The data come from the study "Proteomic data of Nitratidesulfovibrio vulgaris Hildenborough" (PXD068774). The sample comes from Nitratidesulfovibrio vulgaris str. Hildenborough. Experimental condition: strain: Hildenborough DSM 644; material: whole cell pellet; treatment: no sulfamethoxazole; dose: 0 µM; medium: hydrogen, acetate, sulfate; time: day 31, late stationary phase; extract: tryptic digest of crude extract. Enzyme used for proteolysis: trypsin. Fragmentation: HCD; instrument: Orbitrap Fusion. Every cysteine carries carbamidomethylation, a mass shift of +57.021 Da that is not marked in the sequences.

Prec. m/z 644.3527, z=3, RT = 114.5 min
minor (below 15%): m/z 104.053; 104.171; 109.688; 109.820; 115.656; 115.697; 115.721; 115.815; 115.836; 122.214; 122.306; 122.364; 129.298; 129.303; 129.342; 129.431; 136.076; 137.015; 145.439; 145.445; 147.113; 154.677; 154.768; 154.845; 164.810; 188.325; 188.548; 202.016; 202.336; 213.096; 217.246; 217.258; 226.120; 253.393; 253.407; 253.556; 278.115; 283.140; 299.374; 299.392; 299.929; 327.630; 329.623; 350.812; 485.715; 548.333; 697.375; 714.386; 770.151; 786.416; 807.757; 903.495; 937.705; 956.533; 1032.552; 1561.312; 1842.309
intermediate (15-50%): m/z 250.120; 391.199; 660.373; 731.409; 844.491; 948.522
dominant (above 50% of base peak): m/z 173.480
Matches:
  NYLLPQGLGMLASQANLK (confident)
PTMs: none; Chemical formula: C86H143N23O25S; Bonds covered: 10 of 17; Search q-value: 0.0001; Taxon: Nitratidesulfovibrio vulgaris
Fragment annotation:
M immonium: 104.053
Y immonium: 136.076
y1+: 147.113
a2+: 250.120
b2+: 278.115
PQG internal: 283.140
b3+: 391.199
y6+: 660.373
y14++: 714.386
y7+: 731.409
b7+: 786.416
y8+: 844.491
b9+: 956.533
y10+: 1032.552